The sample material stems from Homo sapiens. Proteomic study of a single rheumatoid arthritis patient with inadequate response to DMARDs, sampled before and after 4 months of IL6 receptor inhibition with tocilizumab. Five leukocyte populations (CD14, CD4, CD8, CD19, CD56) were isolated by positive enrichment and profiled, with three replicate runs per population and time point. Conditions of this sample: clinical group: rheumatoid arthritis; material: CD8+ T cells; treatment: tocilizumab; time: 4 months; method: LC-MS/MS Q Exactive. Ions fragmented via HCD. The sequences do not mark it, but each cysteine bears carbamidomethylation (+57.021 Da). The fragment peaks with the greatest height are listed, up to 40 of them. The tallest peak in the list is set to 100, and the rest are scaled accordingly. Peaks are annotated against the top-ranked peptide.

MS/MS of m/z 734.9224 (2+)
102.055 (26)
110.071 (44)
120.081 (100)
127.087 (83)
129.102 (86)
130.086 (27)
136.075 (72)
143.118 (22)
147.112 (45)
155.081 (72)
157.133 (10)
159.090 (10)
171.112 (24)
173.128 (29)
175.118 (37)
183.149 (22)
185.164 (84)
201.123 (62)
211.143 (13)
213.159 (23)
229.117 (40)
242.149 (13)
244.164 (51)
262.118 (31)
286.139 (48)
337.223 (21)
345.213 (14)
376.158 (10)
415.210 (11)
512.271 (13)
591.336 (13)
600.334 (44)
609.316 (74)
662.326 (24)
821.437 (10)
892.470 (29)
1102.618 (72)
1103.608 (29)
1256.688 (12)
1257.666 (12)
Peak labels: 120.081: F immonium, 129.102: y1-H2O, 185.164: a2, 1102.618: y10, 244.164: y2, 147.112: y1, 600.334: y11++, 892.470: y8, 130.086: y1-NH3, 102.055: E immonium, 213.159: b2, 345.213: y3, 512.271: int. PLAET, 591.336: y11-H2O++, 1256.688: y12, 821.437: y7
Rank 1: LVGPPLAETVFTPK (0.99)
Elemental formula: C70H113N15O19
Theoretical neutral mass: 1467.8337 Da
Error: -2.4 ppm
Matched intensity: 44%
Protein match: E3 SUMO-protein ligase RanBP2 (RANBP2, P49792)
Measured neutral mass: 1467.830 Da